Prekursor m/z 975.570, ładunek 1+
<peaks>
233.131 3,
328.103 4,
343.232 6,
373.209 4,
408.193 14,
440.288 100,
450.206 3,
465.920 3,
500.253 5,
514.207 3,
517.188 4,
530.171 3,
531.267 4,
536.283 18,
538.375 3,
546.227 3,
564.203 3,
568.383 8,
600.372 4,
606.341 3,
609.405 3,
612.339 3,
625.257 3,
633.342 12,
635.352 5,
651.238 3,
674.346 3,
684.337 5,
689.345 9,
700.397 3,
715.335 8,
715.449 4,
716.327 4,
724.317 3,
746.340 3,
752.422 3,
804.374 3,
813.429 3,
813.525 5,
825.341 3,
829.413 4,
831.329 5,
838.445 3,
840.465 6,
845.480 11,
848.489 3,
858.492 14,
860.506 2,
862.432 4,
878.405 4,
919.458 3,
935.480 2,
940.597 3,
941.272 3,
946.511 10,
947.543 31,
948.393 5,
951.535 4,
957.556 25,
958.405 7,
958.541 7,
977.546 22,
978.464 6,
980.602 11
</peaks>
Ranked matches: {"YPFKPPKV": 0.98}
Mods: none | Chemical formula: C50H74N10O10 | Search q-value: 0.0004 | Observed mass: 974.563 Da
Annotation: y4 (440.288) | precursor-H2O (957.556) | b4 (536.283) | b7 (858.492) | b3 (408.193) | b5 (633.342) | y5 (568.383) | precursor-NH3 (958.541) | y3 (343.232) | y6 (715.449) | a2 (233.131)

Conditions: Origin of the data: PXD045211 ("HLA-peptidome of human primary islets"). The sample originates from Homo sapiens. Sample conditions: material: pancreatic islets; clinical group: non-diabetic donor; treatment: none (untreated); extract: HLA class I-bound peptides (W6/32 immunoprecipitation). Digestion enzyme: none used. These spectra were measured on timsTOF SCP.